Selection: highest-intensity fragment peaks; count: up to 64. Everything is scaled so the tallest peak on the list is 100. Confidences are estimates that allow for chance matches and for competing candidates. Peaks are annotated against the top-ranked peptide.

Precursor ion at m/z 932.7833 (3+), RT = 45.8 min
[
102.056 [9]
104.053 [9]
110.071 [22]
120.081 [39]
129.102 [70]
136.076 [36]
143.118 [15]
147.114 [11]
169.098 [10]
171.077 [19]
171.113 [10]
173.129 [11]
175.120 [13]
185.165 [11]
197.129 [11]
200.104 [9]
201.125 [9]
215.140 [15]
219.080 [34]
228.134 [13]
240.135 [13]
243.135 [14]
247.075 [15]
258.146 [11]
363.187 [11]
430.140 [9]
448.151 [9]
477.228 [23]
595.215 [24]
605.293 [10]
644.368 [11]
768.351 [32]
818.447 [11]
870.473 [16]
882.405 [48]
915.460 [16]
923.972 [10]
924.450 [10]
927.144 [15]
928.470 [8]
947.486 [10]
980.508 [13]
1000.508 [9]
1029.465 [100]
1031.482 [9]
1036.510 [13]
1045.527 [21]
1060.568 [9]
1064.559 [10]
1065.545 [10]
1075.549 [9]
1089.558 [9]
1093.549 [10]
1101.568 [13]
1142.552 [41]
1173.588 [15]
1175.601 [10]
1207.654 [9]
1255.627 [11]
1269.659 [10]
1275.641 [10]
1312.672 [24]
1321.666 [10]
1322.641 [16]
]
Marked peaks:
- 102.056: immonium E
- 104.053: immonium M
- 120.081: immonium F
- 129.102: y1-18
- 136.076: immonium Y
- 143.118: GL-28 internal
- 147.114: y1
- 171.113: GL internal
- 215.140: IE-28 internal
- 219.080: a2
- 243.135: IE internal
- 247.075: b2
- 258.146: y2-18
- 363.187: y3
- 430.140: b4-18
- 448.151: b4
- 477.228: y4
- 595.215: b5
- 605.293: y5
- 768.351: y6
- 882.405: y7
- 980.508: y16^2+
- 1029.465: y8
- 1036.510: y17-17^2+
- 1101.568: y18^2+
- 1142.552: y9
- 1255.627: y10
- 1275.641: y21^2+
- 1312.672: y11
Best candidate: DMSNFIELEKNYGLIFNYQNSEK (0.99)
PTMs: none | Precursor error: +6.0 ppm | Explained intensity: 62% | Species: Methanococcus maripaludis | Neutral mass: 2795.328 Da

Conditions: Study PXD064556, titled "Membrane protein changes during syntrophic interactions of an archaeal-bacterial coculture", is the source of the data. Species listed for the study: Nitratidesulfovibrio vulgaris str. Hildenborough and Methanococcus maripaludis S2. Conditions of this sample: treatment: monoculture; material: whole cells; medium: CCMA medium, anaerobic, 37 °C; time: stationary phase. Cleaved with trypsin. Instrument = Orbitrap Exploris 480; fragmentation = HCD.